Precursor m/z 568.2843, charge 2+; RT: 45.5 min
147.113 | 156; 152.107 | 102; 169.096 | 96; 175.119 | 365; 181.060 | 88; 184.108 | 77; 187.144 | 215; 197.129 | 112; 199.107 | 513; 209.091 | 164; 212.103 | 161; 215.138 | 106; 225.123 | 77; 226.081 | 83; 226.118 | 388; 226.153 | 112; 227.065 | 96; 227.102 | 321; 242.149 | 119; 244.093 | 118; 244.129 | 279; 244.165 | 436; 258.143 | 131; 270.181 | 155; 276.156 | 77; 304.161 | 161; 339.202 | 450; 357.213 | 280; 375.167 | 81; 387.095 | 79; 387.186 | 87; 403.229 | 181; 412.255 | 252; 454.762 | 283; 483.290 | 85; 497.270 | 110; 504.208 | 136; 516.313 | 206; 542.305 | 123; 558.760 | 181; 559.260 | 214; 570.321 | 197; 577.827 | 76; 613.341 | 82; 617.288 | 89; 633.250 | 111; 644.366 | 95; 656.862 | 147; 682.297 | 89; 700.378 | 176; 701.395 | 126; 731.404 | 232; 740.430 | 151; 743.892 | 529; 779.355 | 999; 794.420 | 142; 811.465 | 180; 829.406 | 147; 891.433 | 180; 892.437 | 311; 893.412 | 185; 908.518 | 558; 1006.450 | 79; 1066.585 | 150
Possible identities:
#1 DKLPNYEEK	high, 99%
Modifications: none; Formula: C50H78N12O18; Mass error: -1.5 ppm; Share of listed intensity explained: 31%; Backbone bonds with an ion: 5 of 8; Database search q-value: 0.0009; Neutral mass: 1134.554 Da; Stretches of unproven order: D1-K2, N5-E7
Annotation:
147.113 | 156 "y1"; 152.107 | 102 "n/a"; 169.096 | 96 "n/a"; 175.119 | 365 "n/a"; 181.060 | 88 "n/a"; 184.108 | 77 "n/a"; 187.144 | 215 "n/a"; 197.129 | 112 "n/a"; 199.107 | 513 "n/a"; 209.091 | 164 "n/a"; 212.103 | 161 "n/a"; 215.138 | 106 "n/a"; 225.123 | 77 "n/a"; 226.081 | 83 "n/a"; 226.118 | 388 "b2-H2O"; 226.153 | 112 "n/a"; 227.065 | 96 "n/a"; 227.102 | 321 "b2-NH3"; 242.149 | 119 "n/a"; 244.093 | 118 "n/a"; 244.129 | 279 "b2"; 244.165 | 436 "n/a"; 258.143 | 131 "y2-H2O"; 270.181 | 155 "n/a"; 276.156 | 77 "y2"; 304.161 | 161 "n/a"; 339.202 | 450 "b3-H2O"; 357.213 | 280 "b3"; 375.167 | 81 "internal-PNY"; 387.095 | 79 "n/a"; 387.186 | 87 "y3-H2O"; 403.229 | 181 "n/a"; 412.255 | 252 "n/a"; 454.762 | 283 "n/a"; 483.290 | 85 "n/a"; 497.270 | 110 "n/a"; 504.208 | 136 "internal-PNYE"; 516.313 | 206 "n/a"; 542.305 | 123 "n/a"; 558.760 | 181 "n/a"; 559.260 | 214 "n/a"; 570.321 | 197 "n/a"; 577.827 | 76 "n/a"; 613.341 | 82 "n/a"; 617.288 | 89 "n/a"; 633.250 | 111 "internal-PNYEE"; 644.366 | 95 "n/a"; 656.862 | 147 "n/a"; 682.297 | 89 "y5"; 700.378 | 176 "n/a"; 701.395 | 126 "n/a"; 731.404 | 232 "n/a"; 740.430 | 151 "n/a"; 743.892 | 529 "n/a"; 779.355 | 999 "y6"; 794.420 | 142 "n/a"; 811.465 | 180 "n/a"; 829.406 | 147 "n/a"; 891.433 | 180 "n/a"; 892.437 | 311 "y7"; 893.412 | 185 "n/a"; 908.518 | 558 "n/a"; 1006.450 | 79 "n/a"; 1066.585 | 150 "n/a"

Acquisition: The specimen is from Homo sapiens. The sample: material: primary meningeal cells; extract: tryptic digest, total proteome. Digestion: trypsin. The instrument in this experiment was Q Exactive HF.